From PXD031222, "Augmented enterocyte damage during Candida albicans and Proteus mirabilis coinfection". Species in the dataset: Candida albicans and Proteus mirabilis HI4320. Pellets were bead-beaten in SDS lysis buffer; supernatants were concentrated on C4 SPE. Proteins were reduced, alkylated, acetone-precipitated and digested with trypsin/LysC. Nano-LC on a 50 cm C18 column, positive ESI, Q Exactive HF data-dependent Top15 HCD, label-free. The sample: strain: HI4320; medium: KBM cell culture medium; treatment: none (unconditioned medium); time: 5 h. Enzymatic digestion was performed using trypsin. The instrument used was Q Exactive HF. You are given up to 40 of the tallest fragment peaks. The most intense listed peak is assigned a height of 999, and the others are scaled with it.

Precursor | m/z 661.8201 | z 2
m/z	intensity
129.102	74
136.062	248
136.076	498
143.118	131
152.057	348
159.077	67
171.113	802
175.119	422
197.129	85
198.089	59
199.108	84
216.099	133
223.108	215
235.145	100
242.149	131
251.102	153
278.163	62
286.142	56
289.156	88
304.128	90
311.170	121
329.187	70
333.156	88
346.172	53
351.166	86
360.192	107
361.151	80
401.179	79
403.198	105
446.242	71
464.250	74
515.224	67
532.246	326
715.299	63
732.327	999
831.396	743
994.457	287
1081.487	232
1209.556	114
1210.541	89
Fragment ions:
175.119: y1 +R
532.246: y4 +NNE
732.327: y6 +AE
831.396: y7 +V
994.457: y8 +Y
1081.487: y9 +S
1209.556: y11 +GA
171.113: b2 +LG
242.149: b3 +A
401.179: y3-NH3
515.224: y4-NH3
715.299: y6-NH3
311.170: b4-H2O
143.118: a2
159.077: int AS
198.089: int GAS-H2O
216.099: int GAS
223.108: int SY-CO
251.102: int SY
136.076: immonium Y
Sequences that fit:
  LGASYVAENNER - 99%
Molecular formula: C55H87N17O21
Precursor mass error: -0.5 ppm
Share of listed intensity explained: 73%
Cleavages seen: 8 of 11
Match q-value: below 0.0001
Source protein: Threonine--tRNA ligase (thrS, B4ETK6)
Position in protein: 493-504
Taxon: Proteus mirabilis
Observed mass: 1321.626 Da
Order not shown by the fragments: A7-E8, N9-E11